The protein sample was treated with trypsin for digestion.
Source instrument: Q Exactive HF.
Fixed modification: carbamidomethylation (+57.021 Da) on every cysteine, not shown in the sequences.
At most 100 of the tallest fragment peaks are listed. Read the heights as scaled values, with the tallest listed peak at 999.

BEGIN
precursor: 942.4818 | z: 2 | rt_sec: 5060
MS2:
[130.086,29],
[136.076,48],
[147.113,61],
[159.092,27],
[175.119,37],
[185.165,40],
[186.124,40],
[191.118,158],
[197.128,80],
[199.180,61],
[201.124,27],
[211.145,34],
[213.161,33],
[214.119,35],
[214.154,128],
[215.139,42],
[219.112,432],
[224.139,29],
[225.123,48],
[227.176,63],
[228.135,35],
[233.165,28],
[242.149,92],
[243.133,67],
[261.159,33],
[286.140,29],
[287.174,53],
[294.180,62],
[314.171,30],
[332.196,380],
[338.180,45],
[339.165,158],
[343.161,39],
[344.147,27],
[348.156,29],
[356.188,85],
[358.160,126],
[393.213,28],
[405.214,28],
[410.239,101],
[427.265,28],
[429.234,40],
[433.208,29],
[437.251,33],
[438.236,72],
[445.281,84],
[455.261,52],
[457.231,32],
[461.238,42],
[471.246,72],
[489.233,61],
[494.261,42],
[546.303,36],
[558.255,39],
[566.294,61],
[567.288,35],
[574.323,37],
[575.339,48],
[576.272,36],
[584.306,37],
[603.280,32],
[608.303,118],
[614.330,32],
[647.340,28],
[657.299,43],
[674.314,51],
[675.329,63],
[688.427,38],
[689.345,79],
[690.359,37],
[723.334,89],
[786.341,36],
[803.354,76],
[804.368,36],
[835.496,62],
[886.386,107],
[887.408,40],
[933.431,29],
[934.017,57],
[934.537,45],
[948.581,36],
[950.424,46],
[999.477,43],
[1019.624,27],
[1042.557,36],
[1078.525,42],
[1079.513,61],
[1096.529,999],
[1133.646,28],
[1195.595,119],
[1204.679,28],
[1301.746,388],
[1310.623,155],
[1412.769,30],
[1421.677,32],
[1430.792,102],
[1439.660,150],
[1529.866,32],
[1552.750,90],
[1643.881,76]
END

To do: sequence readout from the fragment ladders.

The precursor m/z of 942.4818 at charge 2+ translates to a neutral mass of 1882.949 Da.

y series, read from the C-terminus, beginning at water plus a proton (19.018):
y1 147.113: +128.095 = K
y2 294.180: +147.067 = F
y4 494.261: +200.081 = a gap that fits A + E (order open)
y5 608.303: +114.042 = N
y6 723.334: +115.031 = D
y7 886.386: +163.052 = Y
y8 999.477: +113.091 = L/I
y9 1096.529: +97.052 = P
y10 1195.595: +99.066 = V
y11 1310.623: +115.028 = D
y12 1439.660: +129.037 = E
y13 1552.750: +113.090 = L/I
What is left from the last y ion to MH+: 331.21 = a gap, left open

Series: b; read from: N-terminus; start: a proton (1.007):
b2 219.112: +218.105 = a gap that fits A + F (order open)
b3 332.196: +113.084 = L/I
b4 445.281: +113.085 = L/I
b5 574.323: +129.042 = E
b6 689.345: +115.022 = D

That gives <gap 218.105>LLEDVPLYDN<gap 200.081>FK; these steps do not settle the rest. Any L could be I.

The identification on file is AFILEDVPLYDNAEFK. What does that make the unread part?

AF accounts for the 218.105 gap (calc. 218.106).
AE accounts for the 200.081 gap (calc. 200.080).
Calculated mass 1882.935 Da; observed 1882.949 Da.

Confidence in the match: 90%
Assigned peaks: 147.113 y1, 294.180 y2, 494.261 y4, 608.303 y5, 723.334 y6, 886.386 y7, 999.477 y8, 1096.529 y9, 1195.595 y10, 1310.623 y11, 1439.660 y12, 1552.750 y13, 219.112 b2, 332.196 b3, 445.281 b4, 574.323 b5, 689.345 b6, 130.086 y1-NH3, 405.214 y3-H2O, 1078.525 y9-H2O, 427.265 b4-H2O, 191.118 a2, 197.128 internal-VP, 199.180 internal-IL-CO, 211.145 internal-PL, 215.139 internal-LE-CO, 225.123 internal-LE-H2O, 227.176 internal-IL, 233.165 internal-FI-CO, 243.133 internal-LE, 261.159 internal-FI, 344.147 internal-EDV, 348.156 internal-AEF, 358.160 internal-LED, 457.231 internal-LEDV, 471.246 internal-ILED, 489.233 internal-PLYD, 603.280 internal-PLYDN, 674.314 internal-PLYDNA, 136.076 Imm-Y
Probable co-eluting peptide: QINVEPANALFLTDVIK/2 at m/z 943.03, with 242.149 b2, 455.261 b4, 575.339 y5, 584.306 b5, 688.427 y6, 835.496 y7, 948.581 y8, 1301.746 y12, 1430.792 y13